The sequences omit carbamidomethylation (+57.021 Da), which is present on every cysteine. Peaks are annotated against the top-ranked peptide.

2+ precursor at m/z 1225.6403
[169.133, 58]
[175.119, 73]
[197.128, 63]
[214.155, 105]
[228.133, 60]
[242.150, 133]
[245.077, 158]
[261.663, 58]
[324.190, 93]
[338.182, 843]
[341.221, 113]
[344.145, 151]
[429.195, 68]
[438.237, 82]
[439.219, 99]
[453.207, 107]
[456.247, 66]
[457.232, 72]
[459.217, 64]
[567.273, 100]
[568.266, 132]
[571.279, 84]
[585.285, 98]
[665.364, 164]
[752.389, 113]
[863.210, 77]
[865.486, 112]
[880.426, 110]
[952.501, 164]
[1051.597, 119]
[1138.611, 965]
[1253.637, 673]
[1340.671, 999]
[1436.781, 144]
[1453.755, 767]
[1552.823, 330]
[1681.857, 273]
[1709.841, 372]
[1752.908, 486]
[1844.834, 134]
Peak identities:
| m/z | ion |
|---|---|
| 175.119 | y1 |
| 338.182 | y2 |
| 453.207 | y3 |
| 665.364 | y5 |
| 865.486 | y7 |
| 952.501 | y8 |
| 1051.597 | y9 |
| 1138.611 | y10 |
| 1253.637 | y11 |
| 1340.671 | y12 |
| 1453.755 | y13 |
| 1552.823 | y14 |
| 1681.857 | y15 |
| 1752.908 | y16 |
| 242.150 | b2 |
| 341.221 | b3 |
| 456.247 | b4 |
| 585.285 | b5 |
| 324.190 | b3-NH3 |
| 438.237 | b4-H2O |
| 439.219 | b4-NH3 |
| 567.273 | b5-H2O |
| 568.266 | b5-NH3 |
| 752.389 | b7-NH3 |
| 880.426 | b8-H2O |
| 214.155 | a2 |
| 245.077 | int DE |
| 344.145 | int VDE |
| 429.195 | int DEIA |
| 457.232 | int LVDE |
Call: QLVDEIAEVLSN[+0.9840]SVSTVIVDYR (prob. 0.99)
Modifications: deamidation on N12 | Chemical formula: C107H176N26O39 | Theoretical neutral mass: 2449.2588 Da | Error: +3.0 ppm | Explained intensity: 87% | Bond coverage: 18 of 21 | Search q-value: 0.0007 | Protein match: Large ribosomal subunit protein uL10 (rplJ, P66048) | Residues: 10-31 | Organism: Staphylococcus aureus | Neutral mass: 2449.266 Da | Order taken from the database: Q1-L2, T16-V17, I18-V19

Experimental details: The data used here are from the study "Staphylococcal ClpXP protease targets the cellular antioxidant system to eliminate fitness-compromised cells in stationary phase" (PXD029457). Species of origin: Staphylococcus aureus. Peptides were generated by digestion with trypsin. The mass spectrometer was Orbitrap Fusion Lumos.